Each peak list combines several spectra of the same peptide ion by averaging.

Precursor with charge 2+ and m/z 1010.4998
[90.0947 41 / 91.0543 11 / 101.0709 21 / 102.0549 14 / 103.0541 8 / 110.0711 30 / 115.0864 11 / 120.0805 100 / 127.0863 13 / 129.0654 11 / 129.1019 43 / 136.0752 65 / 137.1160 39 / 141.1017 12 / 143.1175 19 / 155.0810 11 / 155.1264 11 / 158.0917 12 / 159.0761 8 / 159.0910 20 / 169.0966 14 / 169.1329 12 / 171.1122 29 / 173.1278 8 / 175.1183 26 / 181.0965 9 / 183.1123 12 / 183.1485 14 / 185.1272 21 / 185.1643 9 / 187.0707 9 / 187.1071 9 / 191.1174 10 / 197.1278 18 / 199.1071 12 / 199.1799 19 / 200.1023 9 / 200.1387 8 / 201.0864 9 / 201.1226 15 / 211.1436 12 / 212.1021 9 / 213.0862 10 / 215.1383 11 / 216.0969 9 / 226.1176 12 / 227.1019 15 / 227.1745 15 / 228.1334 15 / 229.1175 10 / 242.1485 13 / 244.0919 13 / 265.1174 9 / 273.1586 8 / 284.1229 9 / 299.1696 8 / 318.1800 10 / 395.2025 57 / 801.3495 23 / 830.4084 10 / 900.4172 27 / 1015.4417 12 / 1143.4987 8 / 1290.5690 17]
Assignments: 175.1183 [y1 +R] | 395.2025 [y3 +YG] | 801.3495 [y7] | 900.4172 [y8 +V] | 1015.4417 [y9 +D] | 1143.4987 [y10 +Q] | 1290.5690 [y11 +F] | 171.1122 [b2 +VA] | 318.1800 [b3 +F] | 158.0917 [y1-NH3] | 143.1175 [a2] | 242.1485 [AGL internal] | 101.0709 [Imm-Q] | 120.0805 [Imm-F] | 136.0752 [Imm-Y]
First choice: VAFAGLK[Carbamyl]FQDVGSFDYGR (prob. 95%)
Modifications: carbamylation on K7
Elemental formula: C93H134N24O27
Calculated mass: 2018.9850 Da
Bonds covered: 9 of 17
Protein: Outer membrane porin C (ompC, P06996)
Protein positions: 96-113
Species: Escherichia coli

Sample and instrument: Species: Escherichia coli. Precursors were fragmented using HCD.